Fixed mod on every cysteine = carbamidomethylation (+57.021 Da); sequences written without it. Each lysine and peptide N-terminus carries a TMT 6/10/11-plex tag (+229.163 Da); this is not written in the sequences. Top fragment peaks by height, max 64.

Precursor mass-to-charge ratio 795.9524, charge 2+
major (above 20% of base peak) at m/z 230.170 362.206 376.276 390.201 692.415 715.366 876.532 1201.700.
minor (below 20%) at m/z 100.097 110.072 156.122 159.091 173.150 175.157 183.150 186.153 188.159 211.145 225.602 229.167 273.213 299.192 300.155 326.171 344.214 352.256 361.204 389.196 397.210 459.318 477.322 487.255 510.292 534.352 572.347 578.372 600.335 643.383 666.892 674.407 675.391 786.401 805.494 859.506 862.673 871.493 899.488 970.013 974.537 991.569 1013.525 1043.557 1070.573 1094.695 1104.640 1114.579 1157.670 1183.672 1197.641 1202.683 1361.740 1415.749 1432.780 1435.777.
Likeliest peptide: CPLDALNTTK
Est. probability: 0.99
Modifications: only the fixed ones
Chemical formula: C63[13C]8H121N15[15N]2O21S
Theoretical neutral mass: 1589.8853 Da
Error: +3.1 ppm
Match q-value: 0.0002
Protein match: 5'-AMP-activated protein kinase catalytic subunit alpha-2 (PRKAA2, P54646)
Species: Homo sapiens
Neutral mass: 1589.890 Da
Residues the ladder does not order: none
Fragment annotation: intact tag = 230.170, b1 = 390.201, a1 = 362.206, b4 = 715.366, y9 = 1201.700, y6 = 876.532, y1 = 376.276, y4 = 692.415, b5 = 786.401, y2 = 477.322, y3 = 578.372, internal PLD = 326.171, y7 = 991.569, y5 = 805.494, internal PLDA = 397.210, b6 = 899.488, b3 = 600.335, a3 = 572.347, b7 = 1013.525, internal PL-28 = 183.150, b2 = 487.255, y4-17 = 675.391, b8 = 1114.579, internal PLDAL = 510.292, internal PL = 211.145, y8 = 1104.640, y4-18 = 674.407, y7-17 = 974.537, y6-17 = 859.506, a6 = 871.493, y2-18 = 459.318, internal LDA = 300.155

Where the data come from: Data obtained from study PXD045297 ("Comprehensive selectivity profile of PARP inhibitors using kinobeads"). The sample was taken from Homo sapiens. Experimental condition: material: lysate mix of HEK293, K-562, HepG2 cells and placenta; method: kinobeads pull-down, TMT labelled. Peptides were generated by digestion with trypsin.